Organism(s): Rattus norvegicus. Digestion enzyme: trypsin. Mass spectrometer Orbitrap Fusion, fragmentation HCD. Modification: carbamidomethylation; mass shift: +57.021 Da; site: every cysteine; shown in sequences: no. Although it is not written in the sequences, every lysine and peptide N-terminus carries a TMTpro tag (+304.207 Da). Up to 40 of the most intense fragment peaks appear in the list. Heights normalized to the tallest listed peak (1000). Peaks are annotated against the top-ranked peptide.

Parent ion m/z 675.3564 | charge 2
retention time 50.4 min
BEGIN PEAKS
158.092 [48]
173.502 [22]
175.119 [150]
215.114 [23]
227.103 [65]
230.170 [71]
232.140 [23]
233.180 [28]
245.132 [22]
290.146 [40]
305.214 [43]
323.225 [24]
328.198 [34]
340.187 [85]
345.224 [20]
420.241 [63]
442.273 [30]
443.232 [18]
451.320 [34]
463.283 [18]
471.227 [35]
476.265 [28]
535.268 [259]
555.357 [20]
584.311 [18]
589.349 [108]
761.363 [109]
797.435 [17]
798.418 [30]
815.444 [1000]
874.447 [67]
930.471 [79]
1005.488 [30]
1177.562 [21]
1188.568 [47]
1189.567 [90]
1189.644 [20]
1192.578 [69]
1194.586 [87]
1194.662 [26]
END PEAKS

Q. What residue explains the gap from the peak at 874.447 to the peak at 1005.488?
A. Spacing 131.041 -> methionine (M), residue mass 131.040.

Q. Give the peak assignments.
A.
158.092	y1-NH3
175.119	y1
215.114	y2-NH3
227.103	int(PE)
232.140	y2
245.132	int(LM)
305.214	intact tag
328.198	y3-NH3
340.187	int(PEL)
345.224	y3
420.241	b1
471.227	int(PELM)
476.265	y4
535.268	b2
584.311	int(PELML)
589.349	y5
761.363	b4
797.435	y7-H2O
798.418	y7-NH3
815.444	y7
874.447	b5
930.471	y8
1005.488	b6

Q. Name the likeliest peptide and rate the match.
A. DDPELMLGR (prob. 0.99)

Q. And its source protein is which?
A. Serine/threonine-protein kinase mTOR (Mtor, P42346), residues 1472 to 1480.

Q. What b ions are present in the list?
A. b1, b2, b4, b5 and b6.

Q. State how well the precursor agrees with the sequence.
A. Against the calculated m/z of 675.3563, the error is +0.1 ppm.